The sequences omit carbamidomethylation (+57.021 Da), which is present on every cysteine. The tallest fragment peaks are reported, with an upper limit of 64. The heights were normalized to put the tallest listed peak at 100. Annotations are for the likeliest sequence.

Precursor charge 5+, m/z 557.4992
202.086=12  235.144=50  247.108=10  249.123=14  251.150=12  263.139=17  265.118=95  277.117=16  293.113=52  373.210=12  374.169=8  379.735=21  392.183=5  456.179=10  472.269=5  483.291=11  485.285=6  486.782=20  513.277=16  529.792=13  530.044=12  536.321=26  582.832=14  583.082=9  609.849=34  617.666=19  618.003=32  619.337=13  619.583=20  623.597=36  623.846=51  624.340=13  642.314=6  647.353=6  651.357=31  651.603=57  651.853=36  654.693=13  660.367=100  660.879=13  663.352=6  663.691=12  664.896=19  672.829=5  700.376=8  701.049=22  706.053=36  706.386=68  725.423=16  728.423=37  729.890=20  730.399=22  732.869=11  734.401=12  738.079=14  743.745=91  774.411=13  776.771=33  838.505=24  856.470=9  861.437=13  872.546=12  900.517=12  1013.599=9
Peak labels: 379.735 y6++; 486.782 y8++; 536.321 y9++; 609.849 y10++; 660.367 y11++; 706.053 y18+++; 743.745 y19+++; 776.771 y20+++; 293.113 b2; 456.179 b3; 732.869 b12++; 856.470 y7-NH3; 651.853 y11-NH3++; 265.118 a2; 235.144 internal-YV-CO; 249.123 internal-FT; 251.150 internal-LH; 263.139 internal-YV; 374.169 internal-EYV-H2O; 392.183 internal-EYV; 513.277 internal-PRTTG; 706.386 y18+++ isotope
Interpretation: YEYVLHPRTTGFTFVVDRLREGK [90%]
Molecular formula: C128H195N35O35; Error: +1.5 ppm; Matched intensity: 52%; Cleavages seen: 9 of 22; From protein: Lysocardiolipin acyltransferase 1 (LCLAT1, Q6UWP7); Protein positions: 227-249; Taxon: Homo sapiens; Order not fixed by the main ion series: Y1-E2, H6-F12, V16-D17, R18-K23

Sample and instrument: Material from Homo sapiens was analysed. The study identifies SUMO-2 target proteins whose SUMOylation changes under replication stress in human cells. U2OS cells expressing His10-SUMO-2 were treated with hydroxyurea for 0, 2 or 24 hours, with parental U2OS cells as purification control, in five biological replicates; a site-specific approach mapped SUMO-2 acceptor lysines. Recorded for this sample: strain: U2OS; treatment: hydroxyurea; time: 2 h; extract: His10-SUMO-2 conjugate purification (denaturing). Digest: trypsin. Fragmentation method: HCD.